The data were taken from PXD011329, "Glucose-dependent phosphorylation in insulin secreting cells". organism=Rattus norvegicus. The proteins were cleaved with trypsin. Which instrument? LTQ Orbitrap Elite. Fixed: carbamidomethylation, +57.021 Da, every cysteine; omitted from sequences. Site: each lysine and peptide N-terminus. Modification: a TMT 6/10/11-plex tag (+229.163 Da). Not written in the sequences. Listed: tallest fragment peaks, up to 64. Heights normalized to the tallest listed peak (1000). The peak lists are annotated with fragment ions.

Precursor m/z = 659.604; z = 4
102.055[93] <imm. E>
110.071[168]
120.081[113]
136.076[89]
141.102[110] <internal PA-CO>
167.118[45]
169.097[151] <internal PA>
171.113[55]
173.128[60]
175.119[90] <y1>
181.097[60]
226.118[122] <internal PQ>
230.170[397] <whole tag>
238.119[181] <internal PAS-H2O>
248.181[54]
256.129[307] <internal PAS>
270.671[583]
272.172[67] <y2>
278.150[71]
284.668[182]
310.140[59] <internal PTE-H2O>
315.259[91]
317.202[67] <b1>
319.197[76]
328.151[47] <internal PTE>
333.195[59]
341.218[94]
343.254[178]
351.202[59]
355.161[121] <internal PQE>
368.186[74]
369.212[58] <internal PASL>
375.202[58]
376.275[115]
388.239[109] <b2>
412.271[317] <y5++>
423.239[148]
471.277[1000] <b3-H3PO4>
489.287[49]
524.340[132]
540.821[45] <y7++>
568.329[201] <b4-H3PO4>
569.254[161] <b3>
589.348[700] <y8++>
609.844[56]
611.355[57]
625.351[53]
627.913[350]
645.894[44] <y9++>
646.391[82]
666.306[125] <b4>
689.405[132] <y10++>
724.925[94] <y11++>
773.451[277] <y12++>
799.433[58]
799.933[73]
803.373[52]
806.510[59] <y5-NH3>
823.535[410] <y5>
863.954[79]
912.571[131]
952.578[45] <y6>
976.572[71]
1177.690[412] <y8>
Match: SAT(ph)PPPTEPASLPQEPPKPR
ID confidence: 99%
Modifications: phosphorylation on T3
Intensity explained: 62%
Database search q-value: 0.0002
Protein: G3BP stress granule assembly factor 2 (G3bp2, A0ABK0LET7)
Location: 195-214
Species: Rattus norvegicus
Order taken from the database: P5-E8, P16-K18